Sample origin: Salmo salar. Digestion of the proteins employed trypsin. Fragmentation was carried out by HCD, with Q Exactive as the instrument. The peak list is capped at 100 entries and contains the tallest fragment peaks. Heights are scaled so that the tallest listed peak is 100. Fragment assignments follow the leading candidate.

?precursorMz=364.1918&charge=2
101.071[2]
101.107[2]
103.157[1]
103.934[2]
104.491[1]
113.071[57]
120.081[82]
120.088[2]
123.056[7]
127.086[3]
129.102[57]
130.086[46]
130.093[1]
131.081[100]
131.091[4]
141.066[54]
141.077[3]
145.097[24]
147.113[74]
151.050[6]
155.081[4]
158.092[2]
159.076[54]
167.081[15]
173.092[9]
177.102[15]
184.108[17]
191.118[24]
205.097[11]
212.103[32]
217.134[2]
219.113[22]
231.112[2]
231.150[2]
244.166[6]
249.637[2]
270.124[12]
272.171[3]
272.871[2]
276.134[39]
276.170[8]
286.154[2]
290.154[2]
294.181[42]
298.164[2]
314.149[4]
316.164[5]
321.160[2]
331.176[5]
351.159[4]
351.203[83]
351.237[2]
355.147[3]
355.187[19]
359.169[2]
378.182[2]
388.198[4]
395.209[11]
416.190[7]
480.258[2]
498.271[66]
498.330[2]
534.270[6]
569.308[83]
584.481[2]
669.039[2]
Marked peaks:
101.107	Imm-K
120.081	Imm-F
129.102	y1-H2O
130.086	y1-NH3
131.081	a2
131.091	y1-NH3 M+1
141.066	b2-H2O
145.097	internal TA-CO
147.113	y1
155.081	internal TA-H2O
159.076	b2
173.092	internal TA
177.102	internal FG-CO
191.118	internal AF-CO
205.097	internal FG
212.103	b3-H2O
219.113	internal AF
249.637	y4++
276.134	internal AFG
276.170	y2-H2O
294.181	y2
351.203	y3
355.187	precursor-H2O++
359.169	b4-H2O
416.190	b5-H2O
480.258	y4-H2O
498.271	y4
569.308	y5
Potential peptides:
1. GTAFGFK	99%
Molecular formula: C35H50N8O9; Calculated monoisotopic mass: 726.3701 Da; Mass error: -1.4 ppm; Intensity explained: 82%; Cleavages seen: 5 of 6